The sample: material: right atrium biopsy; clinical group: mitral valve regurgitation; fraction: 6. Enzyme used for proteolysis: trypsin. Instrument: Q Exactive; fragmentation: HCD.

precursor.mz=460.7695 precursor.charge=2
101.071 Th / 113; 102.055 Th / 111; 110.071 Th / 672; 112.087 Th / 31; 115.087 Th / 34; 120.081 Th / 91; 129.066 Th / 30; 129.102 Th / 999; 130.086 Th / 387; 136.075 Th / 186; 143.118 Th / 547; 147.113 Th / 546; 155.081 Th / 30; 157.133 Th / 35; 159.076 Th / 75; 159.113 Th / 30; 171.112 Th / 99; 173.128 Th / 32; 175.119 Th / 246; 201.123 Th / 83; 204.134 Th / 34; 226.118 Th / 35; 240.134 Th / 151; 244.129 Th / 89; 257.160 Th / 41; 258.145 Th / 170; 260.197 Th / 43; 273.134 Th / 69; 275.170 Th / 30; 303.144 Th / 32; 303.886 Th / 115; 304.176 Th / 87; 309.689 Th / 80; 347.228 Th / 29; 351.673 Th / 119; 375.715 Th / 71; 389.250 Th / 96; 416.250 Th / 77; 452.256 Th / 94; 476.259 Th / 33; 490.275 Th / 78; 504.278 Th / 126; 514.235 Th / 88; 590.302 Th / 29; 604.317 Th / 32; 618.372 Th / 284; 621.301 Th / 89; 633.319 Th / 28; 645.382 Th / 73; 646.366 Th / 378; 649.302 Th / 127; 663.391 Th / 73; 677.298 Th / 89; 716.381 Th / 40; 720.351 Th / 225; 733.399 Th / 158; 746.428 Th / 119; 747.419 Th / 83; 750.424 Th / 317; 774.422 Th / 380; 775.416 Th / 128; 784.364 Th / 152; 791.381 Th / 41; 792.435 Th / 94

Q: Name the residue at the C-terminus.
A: Lysine, K.

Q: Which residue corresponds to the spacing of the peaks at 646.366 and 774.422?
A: Observed 128.056, residue mass 128.059, matched to glutamine (Q).

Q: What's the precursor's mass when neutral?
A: It comes to 919.524 Da, via (m/z − 1.00728) × 2.

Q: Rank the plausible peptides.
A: GIYRGVQK
Confidence in the match: 90%

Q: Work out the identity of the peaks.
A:
147.113 → y1
275.170 → y2
750.424 → y6
375.715 → y6^2
171.112 → b2
490.275 → b4
646.366 → b6
774.422 → b7
129.102 → y1-18
130.086 → y1-17
257.160 → y2-18
258.145 → y2-17
733.399 → y6-17
143.118 → a2
618.372 → a6
746.428 → a7
452.256 → parent-17^2
476.259 → internal YRGV
101.071 → imm(Q)
112.087 → imm(R-17)
136.075 → imm(Y)

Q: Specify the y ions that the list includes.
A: y1, y2 and y6.

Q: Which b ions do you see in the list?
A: b2, b4, b6 and b7.